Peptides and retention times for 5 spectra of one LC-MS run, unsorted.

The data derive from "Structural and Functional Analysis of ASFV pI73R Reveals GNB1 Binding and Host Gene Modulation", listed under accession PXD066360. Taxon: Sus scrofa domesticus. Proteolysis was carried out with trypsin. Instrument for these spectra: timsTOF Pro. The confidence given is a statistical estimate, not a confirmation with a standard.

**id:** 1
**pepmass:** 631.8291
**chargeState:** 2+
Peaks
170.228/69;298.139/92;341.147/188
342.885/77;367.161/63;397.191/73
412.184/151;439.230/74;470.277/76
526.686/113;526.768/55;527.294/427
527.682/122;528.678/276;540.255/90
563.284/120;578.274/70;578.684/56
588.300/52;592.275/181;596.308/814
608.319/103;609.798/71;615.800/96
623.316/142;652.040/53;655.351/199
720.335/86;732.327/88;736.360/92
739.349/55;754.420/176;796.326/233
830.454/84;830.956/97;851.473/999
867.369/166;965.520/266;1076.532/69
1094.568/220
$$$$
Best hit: APENPVQGPTPR (confidence 99%)
Marked peaks:
298.139: b3
341.147: int. PEN
412.184: b4
439.230: int. NPVQ
470.277: y4
527.294: y5
596.308: y11++
623.316: prec-NH3++
655.351: y6
736.360: b7
754.420: y7
851.473: y8
965.520: y9
1076.532: y10-H2O
1094.568: y10
RT (min): 16.1

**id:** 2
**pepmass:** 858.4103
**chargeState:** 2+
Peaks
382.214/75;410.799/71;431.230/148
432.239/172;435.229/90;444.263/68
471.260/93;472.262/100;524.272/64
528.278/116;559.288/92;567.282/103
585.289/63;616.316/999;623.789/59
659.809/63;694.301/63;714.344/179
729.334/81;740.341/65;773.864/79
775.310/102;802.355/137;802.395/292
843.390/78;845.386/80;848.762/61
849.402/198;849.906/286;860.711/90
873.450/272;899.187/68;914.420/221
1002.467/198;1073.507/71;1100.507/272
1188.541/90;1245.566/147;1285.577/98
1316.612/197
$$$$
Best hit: LGASAAGGEEAWGQQQR (confidence 99%)
Marked peaks:
382.214: b5-H2O
431.230: y3
471.260: b6
528.278: b7
559.288: y4
567.282: b8-H2O
585.289: b8
616.316: y5
714.344: b9
729.334: y14-NH3++
802.395: y6
843.390: b10
849.402: prec-H2O++
849.906: prec-NH3++
914.420: b11
1002.467: y8
1100.507: b12
1188.541: y10
1245.566: y11
1285.577: b14
1316.612: y12
RT (min): 21.7

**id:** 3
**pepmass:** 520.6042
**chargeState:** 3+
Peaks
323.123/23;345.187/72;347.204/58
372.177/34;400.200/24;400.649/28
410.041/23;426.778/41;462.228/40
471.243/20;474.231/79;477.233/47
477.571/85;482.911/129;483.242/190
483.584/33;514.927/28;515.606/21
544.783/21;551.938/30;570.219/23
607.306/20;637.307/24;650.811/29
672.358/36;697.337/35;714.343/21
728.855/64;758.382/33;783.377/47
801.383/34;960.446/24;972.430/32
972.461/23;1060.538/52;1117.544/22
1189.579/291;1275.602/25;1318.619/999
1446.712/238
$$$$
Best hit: LKEELEEARDTAR (confidence 99%)
Marked peaks:
345.187: y6++
347.204: y3
372.177: int. EEL
462.228: y4
474.231: y8++
482.911: y12+++
483.242: b4-NH3
514.927: prec-NH3+++
607.306: b10++
650.811: y11-H2O++
801.383: y7-NH3
1060.538: y9
1189.579: y10
1318.619: y11
1446.712: y12
RT (min): 15.2

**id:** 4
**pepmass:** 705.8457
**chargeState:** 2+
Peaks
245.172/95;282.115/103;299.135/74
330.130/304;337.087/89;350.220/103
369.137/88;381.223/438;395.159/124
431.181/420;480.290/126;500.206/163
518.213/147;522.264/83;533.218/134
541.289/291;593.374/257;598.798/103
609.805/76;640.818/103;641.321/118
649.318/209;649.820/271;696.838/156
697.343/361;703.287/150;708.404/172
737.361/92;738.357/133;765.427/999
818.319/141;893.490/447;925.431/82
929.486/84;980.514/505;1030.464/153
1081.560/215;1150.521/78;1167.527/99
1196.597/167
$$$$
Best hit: (ac)-ATDTSQGDLVHPK (confidence 99%)
Marked peaks:
330.130: b3
350.220: int. LVH
381.223: y3
431.181: b4
480.290: y4
500.206: b5-H2O
518.213: b5
541.289: y10++
593.374: y5
598.798: y11++
640.818: y12-NH3++
641.321: y12-NH3++ isotope
649.318: y12++
649.820: y12++ isotope
696.838: prec-H2O++
697.343: prec-NH3++
703.287: b7
708.404: y6
765.427: y7
818.319: b8
893.490: y8
980.514: y9
1030.464: b10
1081.560: y10
1150.521: b11-NH3
1167.527: b11
1196.597: y11
RT (min): 18.8

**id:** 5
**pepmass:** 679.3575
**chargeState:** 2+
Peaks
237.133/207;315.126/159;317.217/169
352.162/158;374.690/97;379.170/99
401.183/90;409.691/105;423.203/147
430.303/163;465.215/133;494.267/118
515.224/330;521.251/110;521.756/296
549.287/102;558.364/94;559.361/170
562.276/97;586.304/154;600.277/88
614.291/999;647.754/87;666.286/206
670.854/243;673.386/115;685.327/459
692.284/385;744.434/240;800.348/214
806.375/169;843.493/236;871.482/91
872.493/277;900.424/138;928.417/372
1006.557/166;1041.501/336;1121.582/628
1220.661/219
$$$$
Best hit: HVDYVADQIVAK (confidence 99%)
Marked peaks:
237.133: b2
317.217: y3
352.162: b3
430.303: y4
515.224: b4
521.251: b9++
558.364: y5
562.276: b10-NH3++
614.291: b5
670.854: prec-NH3++
673.386: y6
685.327: b6
744.434: y7
800.348: b7
843.493: y8
900.424: a8
928.417: b8
1006.557: y9
1041.501: b9
1121.582: y10
1220.661: y11
RT (min): 22.2